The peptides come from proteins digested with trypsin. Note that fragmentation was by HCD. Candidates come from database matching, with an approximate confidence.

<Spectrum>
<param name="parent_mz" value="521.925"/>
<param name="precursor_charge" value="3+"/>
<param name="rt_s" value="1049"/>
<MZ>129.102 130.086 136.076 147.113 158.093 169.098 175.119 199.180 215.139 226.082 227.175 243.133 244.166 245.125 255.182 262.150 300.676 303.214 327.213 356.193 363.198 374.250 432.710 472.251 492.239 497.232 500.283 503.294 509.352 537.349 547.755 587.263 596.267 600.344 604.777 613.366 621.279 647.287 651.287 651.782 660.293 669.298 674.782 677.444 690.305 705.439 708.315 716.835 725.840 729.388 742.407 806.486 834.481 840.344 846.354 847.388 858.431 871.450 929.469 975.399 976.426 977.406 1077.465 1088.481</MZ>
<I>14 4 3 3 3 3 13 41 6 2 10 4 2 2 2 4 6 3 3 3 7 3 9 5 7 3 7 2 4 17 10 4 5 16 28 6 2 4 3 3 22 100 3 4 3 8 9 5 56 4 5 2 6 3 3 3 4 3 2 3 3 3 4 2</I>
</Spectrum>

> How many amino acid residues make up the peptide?
The peptide is 13 residues long.

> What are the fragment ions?
175.119	y1 +R
262.150	y2 +S
363.198	y3 +T
492.239	y4 +E
621.279	y5 +E
708.315	y6 +S
432.710	y7^2+ +R
497.232	y8^2+ +E
547.755	y9^2+ +T
604.777	y10^2+ +N
669.298	y11^2+ +E
725.840	y12^2+ +L
227.175	b2 +LL
158.093	y1-NH3
245.125	y2-NH3
690.305	y6-H2O
847.388	y7-NH3
976.426	y8-NH3
596.267	y10-NH3^2+
660.293	y11-H2O^2+
716.835	y12-H2O^2+
199.180	a2
215.139	internal LE-CO
243.133	internal LE

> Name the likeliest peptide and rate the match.
1) LLENTERSEETSR, confident, 99%

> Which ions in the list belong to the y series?
y1, y2, y3, y4, y5, y6, y7, y8, y9, y10, y11 and y12.

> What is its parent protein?
AN1-type zinc finger protein 3 (ZFAND3, Q9H8U3), residues 136 to 148.

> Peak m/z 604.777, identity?
For m/z 604.777, the assignment is y10^2+: the last 10 residues (NTERSEETSR), charge 2+.

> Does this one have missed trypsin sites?
1, after R7.